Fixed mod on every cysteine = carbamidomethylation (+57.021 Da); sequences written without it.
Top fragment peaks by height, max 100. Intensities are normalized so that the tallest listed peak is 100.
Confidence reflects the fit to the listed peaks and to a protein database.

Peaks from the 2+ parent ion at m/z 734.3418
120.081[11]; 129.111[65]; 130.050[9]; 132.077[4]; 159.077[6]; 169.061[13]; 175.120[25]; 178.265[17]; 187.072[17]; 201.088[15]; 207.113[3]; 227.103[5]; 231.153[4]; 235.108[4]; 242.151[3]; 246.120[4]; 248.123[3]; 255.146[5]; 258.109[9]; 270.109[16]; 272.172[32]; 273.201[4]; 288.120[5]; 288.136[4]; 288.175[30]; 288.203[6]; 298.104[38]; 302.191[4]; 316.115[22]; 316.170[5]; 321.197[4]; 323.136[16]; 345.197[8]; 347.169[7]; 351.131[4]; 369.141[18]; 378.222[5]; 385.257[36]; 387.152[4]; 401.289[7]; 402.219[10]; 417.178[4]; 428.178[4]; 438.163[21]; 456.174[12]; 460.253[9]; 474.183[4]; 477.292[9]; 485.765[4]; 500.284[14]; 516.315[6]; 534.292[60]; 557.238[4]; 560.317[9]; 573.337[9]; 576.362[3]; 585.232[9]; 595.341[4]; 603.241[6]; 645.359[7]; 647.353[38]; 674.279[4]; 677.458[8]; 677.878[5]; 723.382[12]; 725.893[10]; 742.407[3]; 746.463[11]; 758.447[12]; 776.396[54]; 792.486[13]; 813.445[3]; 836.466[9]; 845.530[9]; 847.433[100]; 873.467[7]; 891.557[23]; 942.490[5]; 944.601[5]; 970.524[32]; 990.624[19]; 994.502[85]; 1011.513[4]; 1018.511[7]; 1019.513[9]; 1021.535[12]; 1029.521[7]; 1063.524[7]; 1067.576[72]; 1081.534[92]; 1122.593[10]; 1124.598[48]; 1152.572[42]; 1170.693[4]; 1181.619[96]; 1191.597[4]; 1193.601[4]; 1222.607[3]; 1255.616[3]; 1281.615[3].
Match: EGEASFAEFDLPR, probability 0.99
Elemental formula: C65H94N16O23 | Precursor mass error: +0.9 ppm | Protein: Phenazine antibiotic biosynthesis protein (RHE_CH02720, Q2K6P6) | Neutral mass: 1466.669 Da
Ion assignments: imm. F 120.081; a2 159.077; b2-H2O 169.061; y1 175.120; b2 187.072; int EA 201.088; int SF-CO 207.113; int SF 235.108; y2-NH3 255.146; int GEA 258.109; y2 272.172; a3 288.120; b3-H2O 298.104; b3 316.115; b4-H2O 369.141; y3 385.257; b4 387.152; b5-H2O 456.174; b5 474.183; y4 500.284; b6-H2O 603.241; y5 647.353; b7-H2O 674.279; y6 776.396; y7 847.433; y8 994.502; y9-H2O 1063.524; y9 1081.534; y10 1152.572; y11 1281.615

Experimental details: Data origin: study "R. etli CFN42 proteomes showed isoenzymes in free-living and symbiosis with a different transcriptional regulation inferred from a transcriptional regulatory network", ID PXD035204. Sample organism: Rhizobium etli CFN 42. The protease used was trypsin. These are HCD spectra acquired on LTQ.